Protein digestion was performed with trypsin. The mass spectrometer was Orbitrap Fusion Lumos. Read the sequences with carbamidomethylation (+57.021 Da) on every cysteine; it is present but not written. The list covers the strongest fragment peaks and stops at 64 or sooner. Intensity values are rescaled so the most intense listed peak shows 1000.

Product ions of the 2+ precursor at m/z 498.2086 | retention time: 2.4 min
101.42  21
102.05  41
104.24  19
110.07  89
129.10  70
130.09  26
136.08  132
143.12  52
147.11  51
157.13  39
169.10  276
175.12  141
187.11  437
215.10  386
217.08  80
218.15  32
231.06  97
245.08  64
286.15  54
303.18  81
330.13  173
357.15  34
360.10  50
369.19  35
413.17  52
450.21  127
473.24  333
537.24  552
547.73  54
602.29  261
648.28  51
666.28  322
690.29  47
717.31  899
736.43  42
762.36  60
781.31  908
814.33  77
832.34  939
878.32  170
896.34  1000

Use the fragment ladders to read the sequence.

The 2+ precursor ion, m/z 498.2086, has neutral mass 994.403 Da.

y series read C-terminus first; origin at water plus a proton (19.018):
y1 175.12: +156.10 = R
y2 303.18: +128.06 = Q
y3 450.21: +147.03 = M(+15.99)
y4 537.24: +87.03 = S
y5 666.28: +129.04 = E
y6 781.31: +115.03 = D
y7 896.34: +115.03 = D
Subtract the last y ion from the whole peptide (MH+): 99.07 = V

Stepping through the b ions from the N-terminus, beginning from a proton (1.007):
b2 215.10: +214.09 = perhaps D + V (order unknown)
b3 330.13: +115.03 = D

The matched sequence, VDDESM[Oxidation]QR, has a theoretical mass of 994.403 Da.

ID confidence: 0.99
What each peak is: imm E 102.05; y1 175.12; a2 187.11; b2 215.10; ES internal 217.08; DD internal 231.06; DE internal 245.08; y2-17 286.15; y2 303.18; b3 330.13; DDE internal 360.10; y3 450.21; y4-64 473.24; y4 537.24; y5-64 602.29; y5-18 648.28; y5 666.28; y6-64 717.31; y6 781.31; y7-64 832.34; y7 896.34